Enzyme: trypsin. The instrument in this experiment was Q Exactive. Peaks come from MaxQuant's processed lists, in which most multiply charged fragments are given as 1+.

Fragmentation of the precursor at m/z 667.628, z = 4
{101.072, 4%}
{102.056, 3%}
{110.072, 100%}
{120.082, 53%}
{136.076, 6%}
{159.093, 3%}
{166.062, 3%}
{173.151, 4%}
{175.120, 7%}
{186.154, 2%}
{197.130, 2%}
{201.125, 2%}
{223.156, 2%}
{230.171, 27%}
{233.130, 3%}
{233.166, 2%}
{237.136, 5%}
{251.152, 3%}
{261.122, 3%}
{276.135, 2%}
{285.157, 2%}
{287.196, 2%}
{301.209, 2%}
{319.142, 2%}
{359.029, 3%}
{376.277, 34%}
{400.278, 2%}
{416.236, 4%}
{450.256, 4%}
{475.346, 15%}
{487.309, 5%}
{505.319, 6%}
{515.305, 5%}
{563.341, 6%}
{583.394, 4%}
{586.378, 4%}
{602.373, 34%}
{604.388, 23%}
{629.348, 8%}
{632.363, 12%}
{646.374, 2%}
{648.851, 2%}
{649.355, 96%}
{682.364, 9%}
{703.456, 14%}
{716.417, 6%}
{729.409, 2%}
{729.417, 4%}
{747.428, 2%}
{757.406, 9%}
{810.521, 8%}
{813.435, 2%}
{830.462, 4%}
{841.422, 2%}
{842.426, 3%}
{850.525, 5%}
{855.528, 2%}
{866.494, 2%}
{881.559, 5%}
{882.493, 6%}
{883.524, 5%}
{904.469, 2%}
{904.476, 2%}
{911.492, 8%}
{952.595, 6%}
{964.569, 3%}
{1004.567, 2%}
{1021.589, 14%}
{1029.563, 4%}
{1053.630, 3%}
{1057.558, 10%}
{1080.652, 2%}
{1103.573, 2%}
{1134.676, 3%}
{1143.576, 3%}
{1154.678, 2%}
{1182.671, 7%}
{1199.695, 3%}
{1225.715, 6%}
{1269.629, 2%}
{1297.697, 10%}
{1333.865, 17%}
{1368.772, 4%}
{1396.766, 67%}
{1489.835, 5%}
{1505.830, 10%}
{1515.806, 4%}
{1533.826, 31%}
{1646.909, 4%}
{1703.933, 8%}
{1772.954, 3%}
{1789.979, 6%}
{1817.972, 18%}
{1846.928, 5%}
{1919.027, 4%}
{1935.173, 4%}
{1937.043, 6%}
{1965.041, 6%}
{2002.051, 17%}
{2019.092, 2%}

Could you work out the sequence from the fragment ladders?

In neutral form, the 4+ precursor at m/z 667.628 has a mass of 2666.483 Da.

For the y series, read from the C-terminus and start from water plus a proton (19.018):
y1 376.277: +357.259 = K(+229.16)
y2 475.346: +99.069 = V
y3 604.388: +129.042 = E
y4 703.456: +99.068 = V
y5 850.525: +147.069 = F
y6 964.569: +114.044 = N
y7 1021.589: +57.020 = G
y8 1134.676: +113.087 = L/I
Taking the last y ion from MH+ leaves 1532.81 = a gap of unknown composition

b series, read from the N-terminus, starting from a proton (1.007):
b(n) 883.524: +882.517 = a gap of unknown composition
b(n) 1053.630: +170.106 = a gap that fits A + V, or G + L/I (order open)
b(n) 1182.671: +129.041 = E
b(n) 1297.697: +115.026 = D
b(n) 1396.766: +99.069 = V
b(n) 1533.826: +137.060 = H
b(n) 1646.909: +113.083 = L/I
b(n) 1703.933: +57.024 = G
b(n) 1817.972: +114.039 = N
b(n) 1965.041: +147.069 = F

The steps fix {882.517}{170.106}EDVHLGNFVEVK(tmt), where a mass stands for residues that they leave open. L stands for leucine or isoleucine, which have the same mass.

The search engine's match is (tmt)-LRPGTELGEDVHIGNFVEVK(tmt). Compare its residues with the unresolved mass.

882.517 = (tmt)-LRPGTE (calculated 882.513)
170.106 = LG (calculated 170.106)
Total: 2666.480 Da calculated, 2666.483 Da from the precursor.

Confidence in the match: confident
Fragment ions:
376.277: y1
475.346: y2
604.388: y3
703.456: y4
850.525: y5
964.569: y6
1021.589: y7
1134.676: y8
883.524: b6
1053.630: b8
1182.671: b9
1297.697: b10
649.355: b10++
1396.766: b11
1533.826: b12
1646.909: b13
1703.933: b14
1817.972: b15
1965.041: b16
586.378: y3-H2O
1004.567: y7-NH3
866.494: b6-NH3
1515.806: b12-H2O
855.528: a6
1154.678: a9
1368.772: a11
1505.830: a12
1789.979: a15
1937.043: a16
223.156: internal-HI-CO
237.136: internal-VH
251.152: internal-HI
285.157: internal-IGN
319.142: internal-GNF
102.056: imm E
110.072: imm H
120.082: imm F
230.171: cleaved tag